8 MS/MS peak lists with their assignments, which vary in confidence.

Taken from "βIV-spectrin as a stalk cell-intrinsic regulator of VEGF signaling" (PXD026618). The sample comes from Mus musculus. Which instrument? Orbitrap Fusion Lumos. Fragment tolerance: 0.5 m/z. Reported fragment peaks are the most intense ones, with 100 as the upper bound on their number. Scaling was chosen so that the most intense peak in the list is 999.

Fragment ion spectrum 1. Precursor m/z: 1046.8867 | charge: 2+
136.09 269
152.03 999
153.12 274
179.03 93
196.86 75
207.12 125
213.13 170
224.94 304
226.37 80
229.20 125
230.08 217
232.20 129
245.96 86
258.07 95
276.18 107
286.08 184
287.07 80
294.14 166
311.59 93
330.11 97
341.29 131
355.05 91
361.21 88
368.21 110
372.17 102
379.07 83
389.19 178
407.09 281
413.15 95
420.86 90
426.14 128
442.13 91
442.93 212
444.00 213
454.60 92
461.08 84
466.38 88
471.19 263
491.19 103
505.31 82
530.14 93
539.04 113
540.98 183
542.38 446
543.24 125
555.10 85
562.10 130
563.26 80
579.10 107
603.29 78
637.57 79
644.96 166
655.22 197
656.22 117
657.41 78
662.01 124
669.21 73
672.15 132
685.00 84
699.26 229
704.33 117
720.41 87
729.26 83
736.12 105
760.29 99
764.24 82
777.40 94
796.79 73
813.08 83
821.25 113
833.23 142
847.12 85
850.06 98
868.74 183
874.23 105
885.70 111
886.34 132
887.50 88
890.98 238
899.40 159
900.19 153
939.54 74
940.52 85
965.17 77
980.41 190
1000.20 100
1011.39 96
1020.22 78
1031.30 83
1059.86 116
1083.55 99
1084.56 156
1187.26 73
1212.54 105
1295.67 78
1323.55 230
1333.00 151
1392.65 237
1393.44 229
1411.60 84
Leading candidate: HSS[Phospho]LPT[Phospho]ES[Phospho]DEDIAPAQR
Conf.: moderate, 70%
Other contenders: HS[Phospho]SLPT[Phospho]ES[Phospho]DEDIAPAQR (very weak, 30%)
Labelled peaks under the best match: 196.86 a2 | 207.12 b2-H2O | 224.94 b2 | 286.08 y2-NH3 | 294.14 b3-H3PO4 | 407.09 b4-H3PO4 | 471.19 y4 | 505.31 b4 | 542.38 y5 | 543.24 y5 iso1 | 637.57 y6-H2O | 655.22 y6 | 899.40 y8 | 1083.55 y10-H3PO4 | 1212.54 y11-H3PO4

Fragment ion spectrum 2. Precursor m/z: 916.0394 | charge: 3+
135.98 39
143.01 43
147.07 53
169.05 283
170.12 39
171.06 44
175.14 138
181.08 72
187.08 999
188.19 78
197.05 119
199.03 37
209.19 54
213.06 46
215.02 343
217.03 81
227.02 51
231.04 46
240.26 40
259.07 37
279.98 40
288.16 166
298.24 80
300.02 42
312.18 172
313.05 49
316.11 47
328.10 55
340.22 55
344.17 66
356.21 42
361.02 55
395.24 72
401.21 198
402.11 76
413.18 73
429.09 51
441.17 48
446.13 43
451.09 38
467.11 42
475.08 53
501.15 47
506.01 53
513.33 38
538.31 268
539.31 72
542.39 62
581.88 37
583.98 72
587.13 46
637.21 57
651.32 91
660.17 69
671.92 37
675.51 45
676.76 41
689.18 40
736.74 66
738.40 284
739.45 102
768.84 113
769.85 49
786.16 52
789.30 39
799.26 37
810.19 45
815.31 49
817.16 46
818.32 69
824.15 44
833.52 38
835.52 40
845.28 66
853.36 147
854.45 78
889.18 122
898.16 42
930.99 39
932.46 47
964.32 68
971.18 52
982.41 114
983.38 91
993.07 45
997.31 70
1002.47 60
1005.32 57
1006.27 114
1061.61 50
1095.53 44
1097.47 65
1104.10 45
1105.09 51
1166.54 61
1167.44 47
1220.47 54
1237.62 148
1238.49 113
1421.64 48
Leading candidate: TLEPVDTEEDS[Phospho]DAS[Phospho]DEDSLHLLR
Conf.: weak, 55%
Other contenders: TLEPVDT[Phospho]EEDSDAS[Phospho]DEDSLHLLR (weak, 40%)
Labelled peaks under the best match: 175.14 y1 | 187.08 a2 | 197.05 b2-H2O | 215.02 b2 | 288.16 y2 | 316.11 a3 | 344.17 b3 | 401.21 y3 | 402.11 y3 iso1 | 441.17 b4 | 538.31 y4 | 539.31 y4 iso1 | 637.21 b6-H2O | 651.32 y5 | 676.76 y12-H3PO4++ | 738.40 y6 | 739.45 y6 iso1 | 853.36 y7 | 854.45 y7 iso1 | 982.41 y8 | 983.38 y8 iso1 | 1097.47 y9 | 1166.54 y10-H3PO4 | 1167.44 y10-H3PO4 iso1 | 1237.62 b22-H3PO4++ or y11-H3PO4

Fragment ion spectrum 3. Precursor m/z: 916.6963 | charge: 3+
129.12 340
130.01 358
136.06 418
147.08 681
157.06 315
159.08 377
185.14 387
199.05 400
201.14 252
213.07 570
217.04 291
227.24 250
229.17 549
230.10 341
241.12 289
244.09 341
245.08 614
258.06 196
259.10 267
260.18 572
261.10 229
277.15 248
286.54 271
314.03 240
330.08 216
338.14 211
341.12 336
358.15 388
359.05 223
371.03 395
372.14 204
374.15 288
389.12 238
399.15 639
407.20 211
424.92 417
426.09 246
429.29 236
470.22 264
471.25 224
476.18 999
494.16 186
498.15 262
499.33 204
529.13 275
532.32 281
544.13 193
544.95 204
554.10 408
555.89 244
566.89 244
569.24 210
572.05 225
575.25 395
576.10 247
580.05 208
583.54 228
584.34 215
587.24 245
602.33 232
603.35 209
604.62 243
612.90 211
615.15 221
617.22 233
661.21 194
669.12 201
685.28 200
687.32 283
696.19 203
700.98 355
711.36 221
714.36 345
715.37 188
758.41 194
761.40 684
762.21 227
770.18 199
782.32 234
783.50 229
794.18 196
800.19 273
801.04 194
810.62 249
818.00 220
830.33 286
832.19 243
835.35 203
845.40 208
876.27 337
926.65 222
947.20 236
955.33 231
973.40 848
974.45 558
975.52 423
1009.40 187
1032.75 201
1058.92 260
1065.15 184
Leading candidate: LDEEDT[Phospho]DFEEDNENPDWVSELK
Conf.: very strong, 99%
Labelled peaks: 129.12 y1-H2O | 147.08 y1 | 159.08 Imm-W | 201.14 a2 | 229.17 b2 | 260.18 y2 | 358.15 b3 | 389.12 y3 | 476.18 y4 | 575.25 y5 | 685.28 b6-H3PO4 | 761.40 y6 | 762.21 y6 iso1 | 782.32 b13-H3PO4++ | 973.40 y8 | 974.45 y8 iso1

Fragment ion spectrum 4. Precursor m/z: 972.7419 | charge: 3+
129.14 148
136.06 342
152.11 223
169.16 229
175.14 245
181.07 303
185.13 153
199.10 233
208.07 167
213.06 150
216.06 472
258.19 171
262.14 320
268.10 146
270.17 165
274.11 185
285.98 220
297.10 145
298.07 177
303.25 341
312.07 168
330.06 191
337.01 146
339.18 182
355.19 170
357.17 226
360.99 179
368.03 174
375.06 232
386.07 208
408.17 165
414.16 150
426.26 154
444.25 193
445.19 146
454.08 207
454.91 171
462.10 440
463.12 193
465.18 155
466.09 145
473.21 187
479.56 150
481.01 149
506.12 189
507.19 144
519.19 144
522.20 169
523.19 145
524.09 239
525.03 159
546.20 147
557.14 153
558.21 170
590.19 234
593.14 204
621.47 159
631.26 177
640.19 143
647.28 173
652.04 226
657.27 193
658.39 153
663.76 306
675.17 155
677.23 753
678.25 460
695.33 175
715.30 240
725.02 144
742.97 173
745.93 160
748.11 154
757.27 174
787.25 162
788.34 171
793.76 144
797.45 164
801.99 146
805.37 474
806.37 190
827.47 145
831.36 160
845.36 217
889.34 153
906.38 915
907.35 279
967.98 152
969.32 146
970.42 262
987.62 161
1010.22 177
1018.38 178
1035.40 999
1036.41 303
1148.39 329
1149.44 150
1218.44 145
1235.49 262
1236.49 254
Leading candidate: SQSSEGVSS[Phospho]LSSS[Phospho]PSNSLETQSQSLSR
Conf.: very weak, 25%
Other contenders: SQSSEGVS[Phospho]SLSSS[Phospho]PSNSLETQSQSLSR (very weak, 20%); SQSSEGVSSLS[Phospho]SS[Phospho]PSNSLETQSQSLSR (very weak, 15%); SQSSEGVSSLSS[Phospho]S[Phospho]PSNSLETQSQSLSR (very weak, 10%); something unlisted (very weak, 30%)
Labelled peaks under the best match: 175.14 y1 | 216.06 b2 | 262.14 y2 | 285.98 b3-NH3 | 303.25 b3 | 357.17 y3-H2O | 375.06 y3 | 462.10 y4 | 519.19 b5 | 590.19 y5 | 675.17 b7 | 677.23 y6 | 805.37 y7 | 806.37 y7 iso1 | 906.38 y8 | 907.35 y8 iso1 | 1035.40 y9 | 1036.41 y9 iso1 | 1148.39 y10 | 1149.44 y10 iso1 | 1235.49 y11 | 1236.49 y11 iso1

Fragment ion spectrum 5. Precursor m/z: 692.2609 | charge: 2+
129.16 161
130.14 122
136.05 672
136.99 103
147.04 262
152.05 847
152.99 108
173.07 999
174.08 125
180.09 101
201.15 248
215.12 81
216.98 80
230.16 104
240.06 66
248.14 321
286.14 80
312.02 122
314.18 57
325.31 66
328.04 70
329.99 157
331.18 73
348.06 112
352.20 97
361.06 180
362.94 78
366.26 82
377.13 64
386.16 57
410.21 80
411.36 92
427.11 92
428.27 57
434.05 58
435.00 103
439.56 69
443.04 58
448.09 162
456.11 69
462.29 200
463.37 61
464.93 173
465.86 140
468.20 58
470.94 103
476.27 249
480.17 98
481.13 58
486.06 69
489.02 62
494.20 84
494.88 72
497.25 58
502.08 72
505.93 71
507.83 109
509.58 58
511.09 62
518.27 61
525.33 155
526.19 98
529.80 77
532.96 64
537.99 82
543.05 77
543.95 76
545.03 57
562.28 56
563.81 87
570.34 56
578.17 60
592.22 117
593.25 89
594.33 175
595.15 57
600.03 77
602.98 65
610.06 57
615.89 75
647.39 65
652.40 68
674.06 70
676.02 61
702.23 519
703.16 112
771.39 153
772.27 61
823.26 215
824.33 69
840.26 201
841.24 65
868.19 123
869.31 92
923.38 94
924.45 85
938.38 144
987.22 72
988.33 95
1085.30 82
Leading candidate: SLM[Oxidation]S[Phospho]S[Phospho]PEDLTK
Conf.: very strong, 99%
Labelled peaks: 147.04 y1 | 173.07 a2 | 201.15 b2 | 230.16 y2-H2O | 248.14 y2 | 329.99 b3-H2O | 348.06 b3 | 361.06 y3 | 476.27 y4 | 497.25 b4-H2O | 592.22 y9++ | 702.23 y6 | 703.16 y6 iso1 | 771.39 y7-H3PO4 | 772.27 y7-H3PO4 iso1 | 938.38 y8-H3PO4 | 1085.30 y9-H3PO4

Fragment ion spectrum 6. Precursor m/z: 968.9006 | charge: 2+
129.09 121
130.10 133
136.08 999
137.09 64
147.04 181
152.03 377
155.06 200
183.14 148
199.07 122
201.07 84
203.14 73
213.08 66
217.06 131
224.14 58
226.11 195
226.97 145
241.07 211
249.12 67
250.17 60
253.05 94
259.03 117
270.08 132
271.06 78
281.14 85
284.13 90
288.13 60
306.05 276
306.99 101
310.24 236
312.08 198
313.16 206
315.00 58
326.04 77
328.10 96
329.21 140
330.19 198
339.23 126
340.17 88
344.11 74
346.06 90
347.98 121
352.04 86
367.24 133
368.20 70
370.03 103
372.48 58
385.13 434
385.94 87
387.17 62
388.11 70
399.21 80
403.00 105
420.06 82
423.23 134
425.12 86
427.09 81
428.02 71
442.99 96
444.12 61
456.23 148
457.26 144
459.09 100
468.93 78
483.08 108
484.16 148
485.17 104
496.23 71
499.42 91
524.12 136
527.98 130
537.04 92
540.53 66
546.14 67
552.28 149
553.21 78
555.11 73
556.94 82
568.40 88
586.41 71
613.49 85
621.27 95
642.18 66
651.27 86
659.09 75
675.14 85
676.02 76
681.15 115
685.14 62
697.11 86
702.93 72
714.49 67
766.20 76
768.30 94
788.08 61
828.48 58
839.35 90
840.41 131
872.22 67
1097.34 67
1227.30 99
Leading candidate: SLSDVEEEEAS[Phospho]EELYK
Conf.: weak, 45%
Other contenders: S[Phospho]LSDVEEEEASEELYK (weak, 40%); SLS[Phospho]DVEEEEASEELYK (very weak, 15%)
Labelled peaks under the best match: 129.09 y1-H2O | 130.10 y1-NH3 | 136.08 Imm-Y | 147.04 y1 | 183.14 b2-H2O | 201.07 b2 | 270.08 b3-H2O | 288.13 b3 | 310.24 y2 | 385.13 b4-H2O | 385.94 b4-H2O iso1 | 403.00 b4 | 423.23 y3 | 484.16 b5-H2O | 552.28 y4 | 681.15 y5

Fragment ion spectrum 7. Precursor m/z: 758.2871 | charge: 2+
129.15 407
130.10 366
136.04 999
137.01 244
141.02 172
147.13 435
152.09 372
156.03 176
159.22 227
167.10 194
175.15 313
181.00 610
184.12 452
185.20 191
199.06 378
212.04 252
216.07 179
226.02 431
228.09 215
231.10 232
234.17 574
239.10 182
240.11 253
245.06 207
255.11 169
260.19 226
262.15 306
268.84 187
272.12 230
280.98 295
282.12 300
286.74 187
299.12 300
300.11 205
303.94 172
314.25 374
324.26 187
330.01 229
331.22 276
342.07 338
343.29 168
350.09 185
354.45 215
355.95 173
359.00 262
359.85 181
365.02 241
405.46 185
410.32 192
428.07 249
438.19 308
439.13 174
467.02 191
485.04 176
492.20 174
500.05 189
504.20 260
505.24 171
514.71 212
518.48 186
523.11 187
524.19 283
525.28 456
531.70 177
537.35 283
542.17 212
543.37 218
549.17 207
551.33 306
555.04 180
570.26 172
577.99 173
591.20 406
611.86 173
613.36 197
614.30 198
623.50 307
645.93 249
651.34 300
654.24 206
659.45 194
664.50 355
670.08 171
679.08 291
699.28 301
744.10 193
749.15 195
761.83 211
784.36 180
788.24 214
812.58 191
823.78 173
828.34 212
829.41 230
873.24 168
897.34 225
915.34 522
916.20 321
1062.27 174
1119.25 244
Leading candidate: ATS[Phospho]GGM[Oxidation]SESSSGFSK
Conf.: weak, 55%
Other contenders: AT[Phospho]SGGM[Oxidation]SESSSGFSK (weak, 40%)
Labelled peaks under the best match: 129.15 y1-H2O | 147.13 y1 | 216.07 y2-H2O | 234.17 y2 | 299.12 b4-H3PO4 | 438.19 y4 | 525.28 y5 | 531.70 y10++ | 699.28 y7 | 828.34 y8 | 897.34 y9-H2O | 915.34 y9 | 916.20 y9 iso1

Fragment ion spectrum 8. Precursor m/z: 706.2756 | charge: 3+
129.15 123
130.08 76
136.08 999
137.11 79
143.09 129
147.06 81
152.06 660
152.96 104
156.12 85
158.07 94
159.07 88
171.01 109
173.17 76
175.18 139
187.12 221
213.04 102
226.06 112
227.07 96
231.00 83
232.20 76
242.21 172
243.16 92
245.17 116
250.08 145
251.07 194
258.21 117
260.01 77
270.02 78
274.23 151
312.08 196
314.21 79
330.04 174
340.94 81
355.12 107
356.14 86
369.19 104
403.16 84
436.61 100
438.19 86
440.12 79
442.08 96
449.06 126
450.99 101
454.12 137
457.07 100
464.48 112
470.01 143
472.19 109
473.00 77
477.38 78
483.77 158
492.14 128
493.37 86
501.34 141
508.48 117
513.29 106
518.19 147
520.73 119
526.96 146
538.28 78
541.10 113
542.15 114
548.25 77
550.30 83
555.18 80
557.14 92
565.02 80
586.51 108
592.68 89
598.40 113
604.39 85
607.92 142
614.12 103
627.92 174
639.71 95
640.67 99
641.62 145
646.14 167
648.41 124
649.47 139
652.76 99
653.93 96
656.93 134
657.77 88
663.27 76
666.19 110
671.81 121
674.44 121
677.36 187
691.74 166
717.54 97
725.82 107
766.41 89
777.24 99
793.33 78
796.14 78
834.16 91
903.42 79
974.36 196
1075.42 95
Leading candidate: SATLSSTES[Phospho]TAS[Phospho]GMQDEVR
Conf.: very weak, 35%
Other contenders: SATLSS[Phospho]TESTAS[Phospho]GMQDEVR (very weak, 15%); SATLS[Phospho]STESTAS[Phospho]GMQDEVR (very weak, 15%); SATLSST[Phospho]ESTAS[Phospho]GMQDEVR (very weak, 15%); something unlisted (very weak, 20%)
Labelled peaks under the best match: 175.18 y1 | 260.01 b3 | 274.23 y2 | 403.16 y3 | 518.19 y4 | 538.28 y10-H3PO4++ | 646.14 y5 | 648.41 b7 | 777.24 y6 or b8 | 903.42 y8-H3PO4